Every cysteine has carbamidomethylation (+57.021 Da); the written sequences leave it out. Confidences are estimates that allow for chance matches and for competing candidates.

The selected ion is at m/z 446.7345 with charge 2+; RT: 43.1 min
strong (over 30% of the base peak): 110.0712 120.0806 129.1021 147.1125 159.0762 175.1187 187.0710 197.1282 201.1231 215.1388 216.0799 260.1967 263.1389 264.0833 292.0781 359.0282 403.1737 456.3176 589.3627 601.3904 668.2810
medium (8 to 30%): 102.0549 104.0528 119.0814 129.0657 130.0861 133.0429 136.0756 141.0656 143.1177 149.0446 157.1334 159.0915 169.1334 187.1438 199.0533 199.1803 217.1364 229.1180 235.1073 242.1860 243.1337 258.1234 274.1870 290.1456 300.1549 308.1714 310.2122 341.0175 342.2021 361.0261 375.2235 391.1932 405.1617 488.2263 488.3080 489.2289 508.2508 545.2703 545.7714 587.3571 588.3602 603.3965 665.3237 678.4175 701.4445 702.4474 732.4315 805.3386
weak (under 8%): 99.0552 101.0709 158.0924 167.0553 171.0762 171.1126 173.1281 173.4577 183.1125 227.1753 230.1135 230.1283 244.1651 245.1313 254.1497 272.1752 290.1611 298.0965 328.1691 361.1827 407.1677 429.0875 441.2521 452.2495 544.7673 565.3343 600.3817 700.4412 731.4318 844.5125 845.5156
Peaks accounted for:
147.11 → y1
260.20 → y2
375.22 → y3
488.31 → y4
601.39 → y5
732.43 → y6
292.08 → b2
405.16 → b3
129.10 → y1-H2O
130.09 → y1-NH3
242.19 → y2-H2O
133.04 → a1
264.08 → a2
104.05 → imm. M
Best hit: CMLIDLK, confident
Mods: only the fixed ones
Formula: C38H69N9O11S2
Cleavages seen: 6 of 6
Protein match: Anaerobic ribonucleoside-triphosphate reductase (nrdD, P28903)
Location: 175-181
Precursor neutral mass: 891.454 Da

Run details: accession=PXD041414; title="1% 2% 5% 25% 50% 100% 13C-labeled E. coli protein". The material is from Escherichia coli. Experimental condition: material: cells; medium: M9 minimal medium with glucose; extract: TCA-acetone protein extract, FASP tryptic digest; treatment: 13C-glucose labelling; dose: 5% 13C atom abundance. Proteins were digested with trypsin. Note that the data were acquired on Orbitrap Fusion with HCD fragmentation.